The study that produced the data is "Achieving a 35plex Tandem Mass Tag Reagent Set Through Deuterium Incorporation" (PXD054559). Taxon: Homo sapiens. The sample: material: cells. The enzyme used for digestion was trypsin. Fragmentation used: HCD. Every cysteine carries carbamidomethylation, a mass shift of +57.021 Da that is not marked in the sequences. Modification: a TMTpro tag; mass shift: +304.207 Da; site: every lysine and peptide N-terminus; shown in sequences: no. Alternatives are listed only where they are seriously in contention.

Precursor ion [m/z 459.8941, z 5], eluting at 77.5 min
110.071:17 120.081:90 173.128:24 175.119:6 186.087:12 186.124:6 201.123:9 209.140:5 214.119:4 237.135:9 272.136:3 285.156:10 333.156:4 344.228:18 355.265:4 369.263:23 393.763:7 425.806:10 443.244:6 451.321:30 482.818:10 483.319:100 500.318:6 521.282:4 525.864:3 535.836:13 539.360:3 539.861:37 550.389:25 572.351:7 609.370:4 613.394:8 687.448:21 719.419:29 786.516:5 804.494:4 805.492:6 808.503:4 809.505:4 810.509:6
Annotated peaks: y1 = 451.321, y2 = 550.389, y3 = 687.448, y3^2 = 344.228, y4 = 786.516, y4^2 = 393.763, y6^2 = 500.318, y7^2 = 535.836, y8^2 = 609.370, b1^2 = 369.263, b2^2 = 425.806, b3^2 = 483.319, b4^2 = 539.861, b5^2 = 613.394, internal AN = 186.087, internal NV-CO = 186.124, internal VH-CO = 209.140, internal NV = 214.119, internal VH = 237.135, internal ANV = 285.156, internal FAN = 333.156, H immonium = 110.071, F immonium = 120.081
Rank 1: KLDLFANVVHVK - near certain
PTMs: only the fixed ones | Formula: C89[13C]21H182N20[15N]6O25 | Bond coverage: 10 of 11 | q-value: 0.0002 | Protein match: Isocitrate dehydrogenase [NAD] subunit beta, mitochondrial (IDH3B, O43837) | Position in protein: 135-146 | Organism: Homo sapiens | Observed mass: 2294.434 Da | Order not shown by the fragments: N7-V8